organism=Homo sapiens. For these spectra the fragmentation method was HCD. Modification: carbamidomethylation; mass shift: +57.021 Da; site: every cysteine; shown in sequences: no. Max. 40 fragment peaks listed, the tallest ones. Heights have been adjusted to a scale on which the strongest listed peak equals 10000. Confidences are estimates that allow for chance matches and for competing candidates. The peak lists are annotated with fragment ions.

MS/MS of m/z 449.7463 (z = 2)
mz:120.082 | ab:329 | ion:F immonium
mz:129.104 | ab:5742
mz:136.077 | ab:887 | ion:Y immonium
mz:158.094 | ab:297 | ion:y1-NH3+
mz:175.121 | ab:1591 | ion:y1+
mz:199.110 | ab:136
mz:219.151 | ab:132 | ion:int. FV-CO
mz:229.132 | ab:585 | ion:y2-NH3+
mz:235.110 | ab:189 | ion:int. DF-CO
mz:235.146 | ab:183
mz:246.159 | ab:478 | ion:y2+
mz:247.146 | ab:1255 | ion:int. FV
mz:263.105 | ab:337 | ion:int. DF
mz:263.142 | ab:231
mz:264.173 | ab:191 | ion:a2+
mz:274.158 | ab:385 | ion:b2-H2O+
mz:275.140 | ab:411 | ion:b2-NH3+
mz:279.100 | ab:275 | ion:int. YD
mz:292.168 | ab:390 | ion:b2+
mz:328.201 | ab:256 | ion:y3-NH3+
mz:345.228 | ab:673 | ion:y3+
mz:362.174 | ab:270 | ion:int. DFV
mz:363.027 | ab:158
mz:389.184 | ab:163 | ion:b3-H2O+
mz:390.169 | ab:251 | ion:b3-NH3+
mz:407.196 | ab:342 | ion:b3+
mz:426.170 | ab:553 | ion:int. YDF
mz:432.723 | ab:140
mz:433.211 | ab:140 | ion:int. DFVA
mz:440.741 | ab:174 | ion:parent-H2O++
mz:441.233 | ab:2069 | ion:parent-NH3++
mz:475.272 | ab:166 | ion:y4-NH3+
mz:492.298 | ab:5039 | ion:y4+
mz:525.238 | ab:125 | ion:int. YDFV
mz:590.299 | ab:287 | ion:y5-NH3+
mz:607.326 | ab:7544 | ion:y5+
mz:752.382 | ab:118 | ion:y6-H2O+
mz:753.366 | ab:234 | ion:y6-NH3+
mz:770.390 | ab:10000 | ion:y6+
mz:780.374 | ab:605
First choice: KYDFVAR
P(correct): 0.99
Molecular formula: C42H63N11O11 | Calculated mass: 897.4709 Da | Error: +8.0 ppm | Protein match: Epidermal growth factor receptor kinase substrate 8 (EPS8, Q12929) | Location: 539-545 | Protein's organism: Homo sapiens | Precursor neutral mass: 897.478 Da | Residues the ladder does not order: none